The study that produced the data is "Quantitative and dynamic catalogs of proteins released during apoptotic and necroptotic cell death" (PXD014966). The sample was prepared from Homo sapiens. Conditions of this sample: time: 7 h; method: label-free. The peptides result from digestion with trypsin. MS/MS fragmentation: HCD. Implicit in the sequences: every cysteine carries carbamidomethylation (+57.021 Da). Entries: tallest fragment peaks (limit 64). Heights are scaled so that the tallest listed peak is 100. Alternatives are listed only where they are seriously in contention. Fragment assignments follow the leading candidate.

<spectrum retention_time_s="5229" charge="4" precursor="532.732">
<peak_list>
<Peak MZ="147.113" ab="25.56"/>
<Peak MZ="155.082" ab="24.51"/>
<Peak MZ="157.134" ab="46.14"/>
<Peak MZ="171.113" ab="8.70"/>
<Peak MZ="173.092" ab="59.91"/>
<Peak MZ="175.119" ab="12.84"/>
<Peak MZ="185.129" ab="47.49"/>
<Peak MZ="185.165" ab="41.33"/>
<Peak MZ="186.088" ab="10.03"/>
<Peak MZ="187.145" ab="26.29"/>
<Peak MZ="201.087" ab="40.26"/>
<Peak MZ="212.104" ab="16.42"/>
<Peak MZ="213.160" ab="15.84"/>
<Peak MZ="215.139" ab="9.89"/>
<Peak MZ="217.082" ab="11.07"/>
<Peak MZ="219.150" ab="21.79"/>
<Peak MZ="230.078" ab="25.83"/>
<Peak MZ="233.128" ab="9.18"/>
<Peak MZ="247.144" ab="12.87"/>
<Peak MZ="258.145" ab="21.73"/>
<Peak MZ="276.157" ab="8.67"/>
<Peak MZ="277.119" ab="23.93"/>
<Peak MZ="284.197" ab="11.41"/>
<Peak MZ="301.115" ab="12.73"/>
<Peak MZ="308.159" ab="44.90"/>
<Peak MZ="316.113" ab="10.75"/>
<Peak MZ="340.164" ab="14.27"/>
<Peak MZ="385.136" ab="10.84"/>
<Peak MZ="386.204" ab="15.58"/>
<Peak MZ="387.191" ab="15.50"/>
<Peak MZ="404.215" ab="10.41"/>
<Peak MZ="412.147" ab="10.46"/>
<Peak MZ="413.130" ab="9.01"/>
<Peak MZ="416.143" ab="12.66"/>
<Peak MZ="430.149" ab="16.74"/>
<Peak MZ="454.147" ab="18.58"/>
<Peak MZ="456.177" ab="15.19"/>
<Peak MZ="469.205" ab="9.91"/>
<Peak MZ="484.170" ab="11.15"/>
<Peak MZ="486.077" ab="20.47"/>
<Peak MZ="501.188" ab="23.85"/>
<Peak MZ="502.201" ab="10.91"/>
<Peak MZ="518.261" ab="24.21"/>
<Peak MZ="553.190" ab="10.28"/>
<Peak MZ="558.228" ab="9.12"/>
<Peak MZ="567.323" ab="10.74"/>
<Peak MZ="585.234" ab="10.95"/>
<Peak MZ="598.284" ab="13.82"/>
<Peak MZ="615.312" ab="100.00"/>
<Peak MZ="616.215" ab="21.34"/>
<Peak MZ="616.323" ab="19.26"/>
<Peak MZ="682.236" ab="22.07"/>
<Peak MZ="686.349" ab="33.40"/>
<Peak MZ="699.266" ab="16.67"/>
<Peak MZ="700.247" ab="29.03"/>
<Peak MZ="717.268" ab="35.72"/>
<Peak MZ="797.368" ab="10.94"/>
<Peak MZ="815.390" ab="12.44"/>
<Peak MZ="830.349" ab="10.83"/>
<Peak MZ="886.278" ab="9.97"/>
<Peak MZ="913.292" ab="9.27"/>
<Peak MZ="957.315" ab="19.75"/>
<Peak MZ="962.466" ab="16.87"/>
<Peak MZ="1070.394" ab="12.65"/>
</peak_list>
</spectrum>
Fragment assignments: no assignments
ID: none found
Observed mass: 2126.899 Da